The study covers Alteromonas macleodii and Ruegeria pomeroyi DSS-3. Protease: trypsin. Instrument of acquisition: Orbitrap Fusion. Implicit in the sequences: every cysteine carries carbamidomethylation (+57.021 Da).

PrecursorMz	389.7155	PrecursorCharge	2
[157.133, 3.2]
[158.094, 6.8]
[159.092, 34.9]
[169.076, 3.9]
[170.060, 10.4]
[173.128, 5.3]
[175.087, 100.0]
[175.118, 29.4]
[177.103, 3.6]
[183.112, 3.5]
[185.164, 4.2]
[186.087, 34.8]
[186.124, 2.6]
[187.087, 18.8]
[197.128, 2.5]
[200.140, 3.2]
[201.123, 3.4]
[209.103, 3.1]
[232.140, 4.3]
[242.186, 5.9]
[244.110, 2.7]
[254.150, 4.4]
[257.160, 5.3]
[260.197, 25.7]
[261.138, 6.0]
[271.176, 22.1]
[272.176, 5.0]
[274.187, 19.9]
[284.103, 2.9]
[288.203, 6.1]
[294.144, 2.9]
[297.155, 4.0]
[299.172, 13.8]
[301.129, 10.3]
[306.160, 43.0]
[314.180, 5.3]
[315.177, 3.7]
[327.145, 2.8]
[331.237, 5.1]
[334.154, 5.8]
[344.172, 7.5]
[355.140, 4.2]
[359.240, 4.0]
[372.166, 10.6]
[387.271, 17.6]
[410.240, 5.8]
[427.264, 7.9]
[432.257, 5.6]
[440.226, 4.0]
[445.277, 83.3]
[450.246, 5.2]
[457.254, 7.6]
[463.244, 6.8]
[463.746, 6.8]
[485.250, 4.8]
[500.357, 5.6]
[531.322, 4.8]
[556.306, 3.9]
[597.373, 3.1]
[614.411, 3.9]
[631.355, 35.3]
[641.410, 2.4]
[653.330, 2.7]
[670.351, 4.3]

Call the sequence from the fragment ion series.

Taking the precursor at m/z 389.7155 with its charge of 2+, we get a neutral mass of 777.416 Da.

y ladder, starting at 19.018 for water plus a proton, read from the C-terminus:
y2 260.197: +241.179 = perhaps K + L/I (order unknown)
y3 331.237: +71.040 = A
y(n) 445.277: +114.040 = possibly N, or G + G
y(n) 631.355: +186.078 = W
What remains between the final y ion and the whole peptide (MH+)? 147.07 = F

Together the steps give FW[114.040 Da]A[241.179 Da], with each open stretch written as its mass.

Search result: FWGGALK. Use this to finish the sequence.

GG accounts for the 114.040 gap (calc. 114.043).
LK accounts for the 241.179 gap (calc. 241.179).
Its calculated mass is 777.417 Da, and the precursor gives 777.416.

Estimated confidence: 90%
Identified fragments:
| m/z | ion |
|---|---|
| 159.092 | imm W |
| 186.087 | int. GGA |
| 242.186 | y2-H2O |
| 260.197 | y2 |
| 299.172 | int. GGAL |
| 301.129 | int. WGG |
| 306.160 | a2 |
| 331.237 | y3 |
| 334.154 | b2 |
| 372.166 | int. WGGA |
| 445.277 | y5 |
| 631.355 | y6 |